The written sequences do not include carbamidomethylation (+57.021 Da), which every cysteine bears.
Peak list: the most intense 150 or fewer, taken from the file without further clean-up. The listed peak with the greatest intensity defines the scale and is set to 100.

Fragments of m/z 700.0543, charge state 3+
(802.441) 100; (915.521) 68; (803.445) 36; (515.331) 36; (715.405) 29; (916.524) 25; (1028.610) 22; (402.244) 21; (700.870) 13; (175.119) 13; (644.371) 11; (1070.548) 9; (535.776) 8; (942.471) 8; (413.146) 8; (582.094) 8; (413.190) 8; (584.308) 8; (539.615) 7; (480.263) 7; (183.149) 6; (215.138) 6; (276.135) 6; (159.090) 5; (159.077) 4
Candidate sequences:
1. VKTLEEQNQLLSAELGGLR (near certain)
Modified residues: none
Calculated monoisotopic mass: 2097.1430 Da
Precursor mass error: -0.9 ppm
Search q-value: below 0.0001
Taxon: Mus musculus
Measured neutral mass: 2097.141 Da
Marked peaks:
y8	802.44
y9	915.52
y8 iso1	803.45
y5	515.33
y7	715.41
y9 iso1	916.52
y10	1028.61
y4	402.24
y1	175.12
y6	644.37
b9	1070.55
b9²⁺	535.78
b8	942.47
int(TL)	215.14
int(SA)	159.08

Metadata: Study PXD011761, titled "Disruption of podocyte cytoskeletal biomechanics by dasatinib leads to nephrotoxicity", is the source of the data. The sample derives from Mus musculus. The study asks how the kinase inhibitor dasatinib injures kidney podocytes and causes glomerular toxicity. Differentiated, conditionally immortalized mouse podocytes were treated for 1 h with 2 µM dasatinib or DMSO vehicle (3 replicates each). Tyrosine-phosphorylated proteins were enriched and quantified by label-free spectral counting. Recorded for this sample: strain: conditionally immortalized mouse podocyte line; material: differentiated podocytes (cultured cells); treatment: dasatinib; dose: 2 µM; time: 1 h treatment; extract: phosphotyrosine immunoprecipitation, in-gel trypsin digest. Protease used: trypsin. Spectrometer: Q Exactive.